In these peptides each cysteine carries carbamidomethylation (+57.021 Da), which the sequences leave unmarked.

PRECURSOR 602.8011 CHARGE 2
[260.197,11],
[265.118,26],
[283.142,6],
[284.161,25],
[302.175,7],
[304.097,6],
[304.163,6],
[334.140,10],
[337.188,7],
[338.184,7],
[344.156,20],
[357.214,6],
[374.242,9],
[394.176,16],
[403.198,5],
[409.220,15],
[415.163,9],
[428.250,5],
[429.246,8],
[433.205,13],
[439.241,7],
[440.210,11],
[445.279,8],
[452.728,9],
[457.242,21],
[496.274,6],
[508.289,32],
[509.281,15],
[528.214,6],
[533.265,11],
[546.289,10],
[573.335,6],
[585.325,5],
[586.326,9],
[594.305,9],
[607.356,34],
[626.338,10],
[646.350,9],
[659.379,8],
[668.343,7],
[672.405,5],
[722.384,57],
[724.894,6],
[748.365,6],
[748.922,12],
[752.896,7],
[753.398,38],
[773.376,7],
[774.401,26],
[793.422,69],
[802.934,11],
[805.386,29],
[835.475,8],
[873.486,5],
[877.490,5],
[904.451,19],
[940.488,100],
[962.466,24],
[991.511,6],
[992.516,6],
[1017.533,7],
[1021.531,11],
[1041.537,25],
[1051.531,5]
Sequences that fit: {"YTFADVVAYR": "99%"}
Mods: none; Calculated mass: 1203.5924 Da; Matched intensity: 41%; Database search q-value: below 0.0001; Observed mass: 1203.588 Da
Peaks accounted for:
- 338.184: y2
- 409.220: y3
- 508.289: y4
- 607.356: y5
- 722.384: y6
- 793.422: y7
- 940.488: y8
- 1041.537: y9
- 265.118: b2
- 394.176: b3-H2O
- 334.140: internal FAD
Probably co-isolated: STLVGHDTFTK/2 at m/z 603.31, with y4 496.274, y6 748.365, y7 805.386, y8 904.451, y9 1017.533

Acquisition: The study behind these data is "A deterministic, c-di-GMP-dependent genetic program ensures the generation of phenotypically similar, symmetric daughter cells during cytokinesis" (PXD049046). Organism: Myxococcus xanthus. Sample details: material: cells; treatment: biotin 100 µM and cephalexin 35 µg/ml; time: 4 h; medium: 1% CTT liquid medium; extract: streptavidin enrichment of biotinylated proteins, on-bead tryptic digest. Digestion protease: trypsin. Instrument: Orbitrap Exploris 480; fragmentation: HCD.